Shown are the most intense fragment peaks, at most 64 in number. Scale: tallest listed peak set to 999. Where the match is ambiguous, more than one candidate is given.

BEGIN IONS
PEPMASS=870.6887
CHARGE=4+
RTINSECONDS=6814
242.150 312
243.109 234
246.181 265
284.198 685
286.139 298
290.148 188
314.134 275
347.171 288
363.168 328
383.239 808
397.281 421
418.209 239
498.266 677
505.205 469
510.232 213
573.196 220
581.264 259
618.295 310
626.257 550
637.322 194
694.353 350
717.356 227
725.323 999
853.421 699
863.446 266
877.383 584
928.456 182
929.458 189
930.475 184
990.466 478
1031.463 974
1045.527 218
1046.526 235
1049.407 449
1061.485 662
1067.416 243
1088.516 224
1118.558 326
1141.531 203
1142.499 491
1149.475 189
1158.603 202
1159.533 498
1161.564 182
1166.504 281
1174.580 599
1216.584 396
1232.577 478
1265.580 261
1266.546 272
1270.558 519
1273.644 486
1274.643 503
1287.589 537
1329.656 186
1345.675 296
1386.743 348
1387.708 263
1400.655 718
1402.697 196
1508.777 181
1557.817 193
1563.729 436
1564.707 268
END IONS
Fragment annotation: y2 +VK at 246.181, y3 +H at 383.239, y4 +D at 498.266, y8 at 1031.463, y9 +Q at 1159.533, y10 +Q at 1287.589, y11 +L at 1400.655, y12 +Y at 1563.729, b3 +DLG at 286.139, b8 at 990.466, b9 +A at 1061.485, b10 +L at 1174.580, b11 +V at 1273.644, b11++ at 637.322, b12 +L at 1386.743, y7-H2O at 853.421, y9-H2O at 1141.531, y9-NH3 at 1142.499, y10-NH3 at 1270.558, int. LQ at 242.150, int. ALV at 284.198, int. AFA at 290.148, int. FAQ at 347.171, int. AQY at 363.168, int. ALVL at 397.281, int. AFAQ at 418.209, int. FAQY at 510.232, int. PFEDH at 626.257, int. PFEDHV at 725.323, b11 M+1 at 1274.643
Sequences that fit:
* DLGEENFK(+57.02)ALVLIAFAQYLQQC(+57.02)PFEDHVK - low, 45%
* D(+57.02)LGEENFKALVLIAFAQYLQQC(+57.02)PFEDHVK - very low, 10%
* DLGE(+57.02)ENFKALVLIAFAQYLQQC(+57.02)PFEDHVK - very low, 10%
* DLGEE(+57.02)NFKALVLIAFAQYLQQC(+57.02)PFEDHVK - very low, 10%
Positional isomers that this scan does not fully resolve.
Measured neutral mass: 3478.726 Da

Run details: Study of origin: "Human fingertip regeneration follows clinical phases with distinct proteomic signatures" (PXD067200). Biological source: Homo sapiens. Human fingertip amputations were treated with a silicone finger cap with a reservoir from which wound fluid was collected at regular intervals during regeneration. Wound fluid proteomes were profiled by gel-based LC-MS/MS to characterize four clinically defined regeneration phases (coagulation, hypergranulation, proliferation, epithelialization). Each wound fluid sample was separated on a gel and cut into several regions that were measured separately. The sample: material: wound fluid; clinical group: fingertip amputation wound; treatment: silicone finger cap. Protein cleavage by trypsin. Acquired on Q Exactive HF.